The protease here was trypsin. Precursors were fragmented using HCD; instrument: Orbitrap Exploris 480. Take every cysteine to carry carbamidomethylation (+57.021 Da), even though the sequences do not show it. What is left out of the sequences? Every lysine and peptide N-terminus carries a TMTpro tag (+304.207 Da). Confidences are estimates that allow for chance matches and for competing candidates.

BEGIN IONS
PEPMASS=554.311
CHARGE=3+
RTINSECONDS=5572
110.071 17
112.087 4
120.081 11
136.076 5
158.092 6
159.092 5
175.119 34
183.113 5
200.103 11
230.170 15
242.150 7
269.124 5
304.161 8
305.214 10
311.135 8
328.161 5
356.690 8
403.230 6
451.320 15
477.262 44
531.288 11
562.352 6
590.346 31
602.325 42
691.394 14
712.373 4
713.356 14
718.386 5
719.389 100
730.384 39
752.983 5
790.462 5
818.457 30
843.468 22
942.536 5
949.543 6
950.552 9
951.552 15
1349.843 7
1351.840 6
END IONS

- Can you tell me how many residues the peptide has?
  A total of 12 residues.

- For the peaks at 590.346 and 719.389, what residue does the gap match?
  The gap equals 129.043 and corresponds to glutamate (E), which has a residue mass of 129.043.

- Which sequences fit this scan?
  1. GDLEVLQAQVER 99%

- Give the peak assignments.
  112.087,R-17 immonium
158.092,y1-17
175.119,y1
200.103,int QA
242.150,int LQ
304.161,y2
305.214,intact tag
328.161,int QAQ
356.690,y6-18^2+
403.230,y3
477.262,b2
531.288,y4
562.352,a3
590.346,b3
602.325,y5
691.394,a4
712.373,y6-18
713.356,y6-17
719.389,b4
730.384,y6
790.462,a5
818.457,b5
843.468,y7
942.536,y8

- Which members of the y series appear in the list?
  y1, y2, y3, y4, y5, y6, y7 and y8.

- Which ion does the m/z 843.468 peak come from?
  Peak at m/z 843.468, assigned y7: the last 7 residues (LQAQVER), charge 1+.

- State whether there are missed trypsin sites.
  Zero missed sites.

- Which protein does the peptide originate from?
  Transient receptor potential cation channel subfamily M member 4 (TRPM4, Q8TD43), residues 342 to 353.